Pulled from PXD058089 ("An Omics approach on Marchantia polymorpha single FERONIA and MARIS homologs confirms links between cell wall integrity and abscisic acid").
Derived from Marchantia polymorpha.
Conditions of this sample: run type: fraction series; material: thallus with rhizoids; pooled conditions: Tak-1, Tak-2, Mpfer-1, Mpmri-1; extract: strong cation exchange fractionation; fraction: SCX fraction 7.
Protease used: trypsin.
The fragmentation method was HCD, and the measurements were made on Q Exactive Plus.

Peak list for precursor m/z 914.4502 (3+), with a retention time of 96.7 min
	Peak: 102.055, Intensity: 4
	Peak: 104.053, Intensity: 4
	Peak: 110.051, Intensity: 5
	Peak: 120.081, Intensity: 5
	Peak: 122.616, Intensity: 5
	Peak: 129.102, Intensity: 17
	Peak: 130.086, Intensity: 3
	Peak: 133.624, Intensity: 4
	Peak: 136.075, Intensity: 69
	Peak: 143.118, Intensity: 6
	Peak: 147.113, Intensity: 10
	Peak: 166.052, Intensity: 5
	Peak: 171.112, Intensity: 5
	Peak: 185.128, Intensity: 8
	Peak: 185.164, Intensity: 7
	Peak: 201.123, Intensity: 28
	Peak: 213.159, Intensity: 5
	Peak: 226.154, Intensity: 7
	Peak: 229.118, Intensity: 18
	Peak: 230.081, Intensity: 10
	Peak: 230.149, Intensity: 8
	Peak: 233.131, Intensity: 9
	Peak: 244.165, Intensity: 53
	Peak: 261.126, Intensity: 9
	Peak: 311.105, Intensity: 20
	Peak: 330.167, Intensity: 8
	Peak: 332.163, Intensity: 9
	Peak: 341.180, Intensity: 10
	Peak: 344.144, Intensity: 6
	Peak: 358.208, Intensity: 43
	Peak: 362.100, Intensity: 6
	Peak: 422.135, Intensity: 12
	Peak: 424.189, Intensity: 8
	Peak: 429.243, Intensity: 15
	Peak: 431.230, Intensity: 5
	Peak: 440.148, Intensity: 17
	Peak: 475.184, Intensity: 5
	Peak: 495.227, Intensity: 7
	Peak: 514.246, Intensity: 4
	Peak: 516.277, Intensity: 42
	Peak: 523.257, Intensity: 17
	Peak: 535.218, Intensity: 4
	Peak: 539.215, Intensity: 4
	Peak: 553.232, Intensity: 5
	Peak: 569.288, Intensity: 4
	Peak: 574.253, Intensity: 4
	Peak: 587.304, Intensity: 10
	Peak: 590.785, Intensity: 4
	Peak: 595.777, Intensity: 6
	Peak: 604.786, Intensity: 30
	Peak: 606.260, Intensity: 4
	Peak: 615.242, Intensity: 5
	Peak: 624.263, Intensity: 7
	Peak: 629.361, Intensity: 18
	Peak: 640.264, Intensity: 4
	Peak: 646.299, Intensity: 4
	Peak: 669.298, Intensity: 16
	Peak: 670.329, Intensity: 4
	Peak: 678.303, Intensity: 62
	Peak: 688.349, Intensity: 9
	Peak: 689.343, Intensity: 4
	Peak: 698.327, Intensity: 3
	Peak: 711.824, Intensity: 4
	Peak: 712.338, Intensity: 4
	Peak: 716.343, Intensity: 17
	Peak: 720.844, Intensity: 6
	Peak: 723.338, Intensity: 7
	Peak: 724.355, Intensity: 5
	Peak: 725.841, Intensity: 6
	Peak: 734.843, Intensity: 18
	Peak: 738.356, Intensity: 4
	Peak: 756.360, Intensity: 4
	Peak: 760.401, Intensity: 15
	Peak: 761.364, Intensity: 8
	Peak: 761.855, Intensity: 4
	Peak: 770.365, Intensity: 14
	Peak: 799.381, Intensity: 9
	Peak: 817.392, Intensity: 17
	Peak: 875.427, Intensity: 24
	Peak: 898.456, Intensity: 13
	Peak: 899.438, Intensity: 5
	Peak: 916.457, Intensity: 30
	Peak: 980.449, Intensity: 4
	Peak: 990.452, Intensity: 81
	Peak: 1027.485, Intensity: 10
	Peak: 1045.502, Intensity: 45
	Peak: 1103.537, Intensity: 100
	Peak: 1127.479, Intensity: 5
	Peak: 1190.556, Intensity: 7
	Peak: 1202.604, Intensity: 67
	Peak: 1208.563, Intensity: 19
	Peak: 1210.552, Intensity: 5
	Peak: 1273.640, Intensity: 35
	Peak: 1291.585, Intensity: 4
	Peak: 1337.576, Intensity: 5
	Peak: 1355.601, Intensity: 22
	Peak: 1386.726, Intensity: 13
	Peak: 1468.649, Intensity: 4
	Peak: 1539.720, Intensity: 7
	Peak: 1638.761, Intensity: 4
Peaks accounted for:
y1+: 147.113
y2+: 244.165
y3+: 358.208
y4+: 429.243
y5+: 516.277
y6+: 629.361
y7+: 760.401
y8+: 875.427
y9+: 990.452
y10+: 1103.537
y11+: 1202.604
y12+: 1273.640
y13+: 1386.726
b2+: 229.118
b3+: 330.167
b5+: 587.304
b6+: 716.343
b7+: 817.392
b8+: 916.457
b9+: 1045.502
b9++: 523.257
b10+: 1208.563
b10++: 604.786
b11+: 1355.601
b11++: 678.303
b12++: 734.843
b13+: 1539.720
b13++: 770.365
y1-H2O+: 129.102
y1-NH3+: 130.086
y2-H2O+: 226.154
y3-NH3+: 341.180
b5-H2O+: 569.288
b6-H2O+: 698.327
b7-H2O+: 799.381
b8-H2O+: 898.456
b8-NH3+: 899.438
b9-H2O+: 1027.485
b9-H2O++: 514.246
b10-H2O+: 1190.556
b10-H2O++: 595.777
b11-H2O++: 669.298
b12-H2O++: 725.841
b13-H2O++: 761.364
b13-NH3++: 761.855
a2+: 201.123
a6+: 688.349
internal AV-CO: 143.118
internal AV: 171.112
internal LA: 185.128
internal VI-CO: 185.164
internal VI: 213.159
internal TK: 230.149
internal M(+15.99)L-CO: 233.131
internal M(+15.99)L: 261.126
internal YM(+15.99): 311.105
internal M(+15.99)LA: 332.163
internal IDD: 344.144
internal DDM: 362.100
internal EYM(+15.99)-H2O: 422.135
internal YM(+15.99)L: 424.189
internal M(+15.99)LAV: 431.230
internal EYM(+15.99): 440.148
internal IDDM: 475.184
internal YM(+15.99)LA: 495.227
internal VEYM(+15.99): 539.215
internal EYM(+15.99)L: 553.232
E immonium: 102.055
M immonium: 104.053
Y immonium: 136.075
Candidate: DITKEETVEYM(+15.99)LAVIDDMLSANPK
Match confidence: 0.99
Modified residues: oxidation on M11
Chemical formula: C118H193N27O43S2
Share of listed intensity explained: 90%
Backbone bonds with an ion: 21 of 23
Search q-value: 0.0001
Source protein: V-type proton ATPase subunit H (AXG93_4201s1610, A0A176WBA2)
Residues: 68-91
Neutral mass: 2740.329 Da